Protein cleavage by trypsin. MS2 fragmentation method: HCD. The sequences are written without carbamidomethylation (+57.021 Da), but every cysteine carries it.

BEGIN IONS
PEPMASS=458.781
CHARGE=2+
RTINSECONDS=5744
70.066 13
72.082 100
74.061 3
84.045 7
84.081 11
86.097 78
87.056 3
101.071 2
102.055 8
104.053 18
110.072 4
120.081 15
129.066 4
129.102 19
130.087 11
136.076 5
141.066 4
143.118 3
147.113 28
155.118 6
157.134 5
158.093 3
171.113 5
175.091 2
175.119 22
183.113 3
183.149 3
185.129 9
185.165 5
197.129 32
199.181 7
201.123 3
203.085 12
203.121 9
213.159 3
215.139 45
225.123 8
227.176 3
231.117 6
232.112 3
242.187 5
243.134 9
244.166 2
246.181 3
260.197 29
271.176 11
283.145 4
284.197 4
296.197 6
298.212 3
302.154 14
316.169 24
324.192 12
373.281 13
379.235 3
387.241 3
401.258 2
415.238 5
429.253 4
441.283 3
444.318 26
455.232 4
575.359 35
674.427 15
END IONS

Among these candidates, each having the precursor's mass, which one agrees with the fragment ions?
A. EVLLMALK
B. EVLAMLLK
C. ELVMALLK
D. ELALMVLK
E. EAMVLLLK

ELVMALLK, choice C. b and y ions matched to peaks: 3 for A, 4 for B, 7 for C, 4 for D and 3 for E.

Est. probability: 99%
Annotated peaks: immonium V = 72.082 | immonium L/I = 86.097 | a2 = 215.139 | y5 = 575.359 | y2 = 260.197 | y1 = 147.113 | y4 = 444.318 | internal-MAL = 316.169 | y1-H2O = 129.102 | immonium M = 104.053 | y6 = 674.427 | internal-VMA = 302.154 | y3 = 373.281 | b3-H2O = 324.192 | internal-MA = 203.085 | y1-NH3 = 130.087 | immonium K-NH3 = 84.081 | internal-AL = 185.129 | internal-VM-CO = 203.121 | b2 = 243.134 | b2-H2O = 225.123 | a1 = 102.055 | immonium E-H2O = 84.045 | internal-LL-CO = 199.181 | internal-VM = 231.117 | y2-H2O = 242.187 | internal-AL-CO = 157.134 | internal-LV-CO = 185.165 | internal-LVMA = 415.238 | b4-H2O = 455.232 | internal-MALL = 429.253 | internal-LV = 213.159 | internal-LL = 227.176 | internal-ALL = 298.212 | internal-MA-CO = 175.091